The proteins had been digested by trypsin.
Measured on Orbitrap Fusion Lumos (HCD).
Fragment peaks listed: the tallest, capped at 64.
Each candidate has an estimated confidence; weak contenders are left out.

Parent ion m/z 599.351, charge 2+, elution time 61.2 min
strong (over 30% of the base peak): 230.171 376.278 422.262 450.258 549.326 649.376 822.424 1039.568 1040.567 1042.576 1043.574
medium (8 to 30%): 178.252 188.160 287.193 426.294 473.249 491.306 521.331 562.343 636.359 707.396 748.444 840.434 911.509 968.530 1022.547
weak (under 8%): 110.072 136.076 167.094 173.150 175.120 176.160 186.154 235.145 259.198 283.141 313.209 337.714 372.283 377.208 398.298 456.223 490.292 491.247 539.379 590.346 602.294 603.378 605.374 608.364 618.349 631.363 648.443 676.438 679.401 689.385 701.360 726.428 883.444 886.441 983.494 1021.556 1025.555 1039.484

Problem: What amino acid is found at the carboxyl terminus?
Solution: Lysine, written K.

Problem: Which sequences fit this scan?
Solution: [TMT6plex]-GYVSADK[TMT6plex] [secure]

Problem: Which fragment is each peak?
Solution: Imm-Y at 136.076 | whole tag at 230.171 | a1 at 259.198 | b1 at 287.193 | y1 at 376.278 | a2 at 422.262 | b2 at 450.258 | y2 at 491.306 | a3 at 521.331 | b3 at 549.326 | y3 at 562.343 | prec-H2O²⁺ at 590.346 | a4 at 608.364 | b4-H2O at 618.349 | y4-H2O at 631.363 | b4 at 636.359 | y4 at 649.376 | a5 at 679.401 | b5-H2O at 689.385 | b5 at 707.396 | y5 at 748.444 | b6 at 822.424 | y6 at 911.509